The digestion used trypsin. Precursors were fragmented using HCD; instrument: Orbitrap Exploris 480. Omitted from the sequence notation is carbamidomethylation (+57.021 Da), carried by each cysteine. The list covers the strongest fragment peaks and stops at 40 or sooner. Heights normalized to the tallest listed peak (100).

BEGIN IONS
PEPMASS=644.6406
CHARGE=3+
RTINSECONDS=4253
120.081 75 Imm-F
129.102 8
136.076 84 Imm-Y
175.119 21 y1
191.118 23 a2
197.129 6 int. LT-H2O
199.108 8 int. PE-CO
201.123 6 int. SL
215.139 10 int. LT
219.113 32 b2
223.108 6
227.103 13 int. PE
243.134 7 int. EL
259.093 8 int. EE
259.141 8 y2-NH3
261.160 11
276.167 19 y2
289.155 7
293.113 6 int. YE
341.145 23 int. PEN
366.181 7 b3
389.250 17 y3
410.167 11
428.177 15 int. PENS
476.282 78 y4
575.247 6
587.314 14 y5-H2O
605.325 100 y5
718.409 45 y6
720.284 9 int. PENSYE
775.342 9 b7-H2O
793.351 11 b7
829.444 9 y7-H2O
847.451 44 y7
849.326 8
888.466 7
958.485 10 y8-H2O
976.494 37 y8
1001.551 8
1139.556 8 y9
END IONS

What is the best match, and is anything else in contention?
FAFPENSYEELESLTR
Probability: 99%